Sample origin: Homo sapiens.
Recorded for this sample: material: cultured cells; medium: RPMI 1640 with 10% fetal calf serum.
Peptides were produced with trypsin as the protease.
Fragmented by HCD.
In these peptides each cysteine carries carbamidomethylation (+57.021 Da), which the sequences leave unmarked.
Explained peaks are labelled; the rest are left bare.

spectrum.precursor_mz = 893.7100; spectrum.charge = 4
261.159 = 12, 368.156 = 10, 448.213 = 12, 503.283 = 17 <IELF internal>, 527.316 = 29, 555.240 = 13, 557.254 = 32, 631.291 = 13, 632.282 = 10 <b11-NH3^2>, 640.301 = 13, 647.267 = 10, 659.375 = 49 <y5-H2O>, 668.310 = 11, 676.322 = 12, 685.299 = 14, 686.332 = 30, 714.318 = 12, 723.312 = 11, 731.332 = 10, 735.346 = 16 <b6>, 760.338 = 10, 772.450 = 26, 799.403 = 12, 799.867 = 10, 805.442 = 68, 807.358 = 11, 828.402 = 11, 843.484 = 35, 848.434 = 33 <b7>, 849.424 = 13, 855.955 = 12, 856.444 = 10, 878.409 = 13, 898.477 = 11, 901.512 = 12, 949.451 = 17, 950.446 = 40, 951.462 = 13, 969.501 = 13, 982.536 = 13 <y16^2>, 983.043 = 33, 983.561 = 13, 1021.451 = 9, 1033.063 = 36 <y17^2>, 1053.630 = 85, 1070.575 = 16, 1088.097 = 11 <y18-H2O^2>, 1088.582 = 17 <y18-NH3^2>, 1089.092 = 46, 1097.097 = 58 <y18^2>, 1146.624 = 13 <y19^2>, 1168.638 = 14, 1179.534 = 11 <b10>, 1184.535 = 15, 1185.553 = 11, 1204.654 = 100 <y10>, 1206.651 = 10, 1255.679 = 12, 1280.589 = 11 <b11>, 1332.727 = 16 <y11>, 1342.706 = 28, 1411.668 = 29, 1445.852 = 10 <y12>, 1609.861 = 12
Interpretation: IASHYYITN(+0.98)DTVQTYNQLLKPTLSEIELFR (confidence 85%); other (confidence 15%)
Modifications: deamidation on N9
Calculated mass: 3570.8246 Da
Precursor error: -3.8 ppm
Share of listed intensity explained: 32%
Protein: U5 small nuclear ribonucleoprotein 200 kDa helicase (SNRNP200, O75643)
Residues: 987-1016
Protein's organism: Homo sapiens
Order not fixed by the main ion series: I1-Y6, T8-D10, Y15-L18, P21-R30